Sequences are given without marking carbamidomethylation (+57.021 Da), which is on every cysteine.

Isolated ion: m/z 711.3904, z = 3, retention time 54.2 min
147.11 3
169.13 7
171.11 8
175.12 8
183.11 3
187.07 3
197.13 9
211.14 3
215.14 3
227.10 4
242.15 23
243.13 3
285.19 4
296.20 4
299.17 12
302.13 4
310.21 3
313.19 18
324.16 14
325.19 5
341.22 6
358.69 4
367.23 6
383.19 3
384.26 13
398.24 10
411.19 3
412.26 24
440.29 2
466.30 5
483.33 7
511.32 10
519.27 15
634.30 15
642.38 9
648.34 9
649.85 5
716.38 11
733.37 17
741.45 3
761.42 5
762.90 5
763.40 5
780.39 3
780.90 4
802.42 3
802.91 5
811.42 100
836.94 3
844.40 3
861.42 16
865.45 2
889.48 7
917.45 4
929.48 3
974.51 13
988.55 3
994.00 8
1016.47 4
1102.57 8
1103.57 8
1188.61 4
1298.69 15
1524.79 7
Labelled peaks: y1 175.12, y4 519.27, y5 634.30, y6 733.37, y7 861.42, y8 974.51, y9 1102.57, y11 1298.69, y11^2+ 649.85, y13 1524.79, y13^2+ 762.90, y14^2+ 811.42, b2 171.11, b3 242.15, b4 313.19, b5 412.26, b6 511.32, y7-NH3 844.40, y14-H2O^2+ 802.42, y14-NH3^2+ 802.91, a4 285.19, a5 384.26, a6 483.33, int VP-CO 169.13, int DA 187.07, int VP 197.13, int PE 227.10, int VVP 296.20, int PPE 324.16, int PVQ 325.19, int VQL 341.22, int AVVP 367.23, int PPEPVQ 648.34, y13^2+ isotope 763.40, y9 isotope 1103.57
Peptide matches:
1. GIAAVVPPEPVQLQVDACIR 99%
Modifications: only the fixed ones | Chemical formula: C94H158N26O28S | Theoretical neutral mass: 2131.1460 Da | Intensity explained: 76% | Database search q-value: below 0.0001 | Neutral mass: 2131.149 Da | Order not shown by the fragments: G1-I2, P8-E9, P10-V11, A17-I19

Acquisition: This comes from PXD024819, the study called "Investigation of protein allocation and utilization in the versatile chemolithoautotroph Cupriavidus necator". Sample origin: Cupriavidus necator H16. Experimental condition: strain: H16 (DSM 428); genome: GCA_000009285.2; material: whole cells; setting: chemostat steady state; medium: minimal medium, ammonium limitation (fructose carbon source); dilution rate: 0.25 per hour. Digestion was done with trypsin. Instrument = Q Exactive HF; fragmentation = HCD.